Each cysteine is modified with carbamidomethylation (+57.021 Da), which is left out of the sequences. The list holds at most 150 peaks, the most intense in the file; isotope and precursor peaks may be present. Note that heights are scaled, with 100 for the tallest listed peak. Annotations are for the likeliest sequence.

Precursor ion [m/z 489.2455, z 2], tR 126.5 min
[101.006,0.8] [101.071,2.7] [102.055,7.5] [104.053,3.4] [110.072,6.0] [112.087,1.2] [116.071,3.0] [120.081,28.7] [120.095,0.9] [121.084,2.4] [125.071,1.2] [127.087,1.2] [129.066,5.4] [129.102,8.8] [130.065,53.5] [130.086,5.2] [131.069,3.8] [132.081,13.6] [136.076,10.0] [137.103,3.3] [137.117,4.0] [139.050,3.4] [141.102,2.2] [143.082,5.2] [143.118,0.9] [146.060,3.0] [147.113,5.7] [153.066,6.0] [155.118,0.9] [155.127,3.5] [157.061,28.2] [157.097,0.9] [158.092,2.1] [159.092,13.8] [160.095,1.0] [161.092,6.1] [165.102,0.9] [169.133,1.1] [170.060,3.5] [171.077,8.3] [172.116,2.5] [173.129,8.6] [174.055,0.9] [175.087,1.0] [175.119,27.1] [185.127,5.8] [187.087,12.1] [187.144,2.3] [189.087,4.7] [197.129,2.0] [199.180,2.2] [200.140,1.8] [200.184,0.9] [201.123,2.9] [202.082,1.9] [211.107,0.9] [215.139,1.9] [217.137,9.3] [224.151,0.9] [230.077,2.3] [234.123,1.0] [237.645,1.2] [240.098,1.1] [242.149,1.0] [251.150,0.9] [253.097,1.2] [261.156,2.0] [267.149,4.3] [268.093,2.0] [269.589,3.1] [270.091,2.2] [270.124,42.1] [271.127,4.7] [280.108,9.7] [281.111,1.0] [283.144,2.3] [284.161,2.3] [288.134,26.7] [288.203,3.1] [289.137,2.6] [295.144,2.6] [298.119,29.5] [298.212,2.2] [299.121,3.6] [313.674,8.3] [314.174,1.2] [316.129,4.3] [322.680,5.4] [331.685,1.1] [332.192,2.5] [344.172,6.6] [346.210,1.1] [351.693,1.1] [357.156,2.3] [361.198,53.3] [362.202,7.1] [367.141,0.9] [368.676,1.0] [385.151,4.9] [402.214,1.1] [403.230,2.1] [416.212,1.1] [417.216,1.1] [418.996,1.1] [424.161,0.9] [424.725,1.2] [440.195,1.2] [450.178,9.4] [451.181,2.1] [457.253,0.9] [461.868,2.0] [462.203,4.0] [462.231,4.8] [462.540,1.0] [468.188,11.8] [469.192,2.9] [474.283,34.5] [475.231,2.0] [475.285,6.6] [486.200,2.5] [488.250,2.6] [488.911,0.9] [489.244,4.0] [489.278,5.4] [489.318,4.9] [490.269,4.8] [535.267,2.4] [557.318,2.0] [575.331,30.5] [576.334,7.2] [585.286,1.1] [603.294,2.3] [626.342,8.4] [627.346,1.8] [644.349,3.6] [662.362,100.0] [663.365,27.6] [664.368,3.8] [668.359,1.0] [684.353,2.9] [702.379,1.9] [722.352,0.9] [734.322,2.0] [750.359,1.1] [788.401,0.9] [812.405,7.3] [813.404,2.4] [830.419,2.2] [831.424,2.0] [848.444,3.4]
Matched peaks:
  175.119 y1 +R
  361.198 y2 +W
  474.283 y3 +I
  575.331 y4 +T
  662.362 y5 +S
  331.685 y5^2
  848.444 y6 +W
  424.725 y6^2
  316.129 b2 +EW
  158.092 y1-17
  344.172 y2-17
  457.253 y3-17
  557.318 y4-18
  644.349 y5-18
  322.680 y5-18^2
  416.212 y6-17^2
  298.119 b2-18
  385.151 b3-18
  486.200 b4-18
  102.055 a1
  288.134 a2
  489.244 precursor^2
  161.092 internal ST-28
  171.077 internal ST-18
  187.144 internal TI-28
  189.087 internal ST
  197.129 internal TI-18
  215.139 internal TI
  488.250 internal WSTI
  112.087 R-17 immonium
  159.092 W immonium
  160.095 W immonium 13C
  289.137 a2 13C
  299.121 b2-18 13C
  362.202 y2 13C
  475.285 y3 13C
  576.334 y4 13C
  663.365 y5 13C
  664.368 y5 13C2
Assignment: EWSTIWR
P(correct): 99%
PTMs: none | Formula: C46H64N12O12 | Monoisotopic mass: 976.4767 Da | Backbone bonds with an ion: 6 of 6 | Protein match: Dedicator of cytokinesis protein 1 (DOCK1, Q14185) | Location: 98-104 | Measured neutral mass: 976.476 Da

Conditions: Organism of origin: Homo sapiens. Conditions of this sample: material: cells; strain: 143B.TK- and its rho0 derivative (mixed); method: SILAC labelling, Q Exactive; silac mix: rho0 cells versus parental 143B.TK- cells. Digestion of the proteins employed trypsin. Ion dissociation was performed by HCD.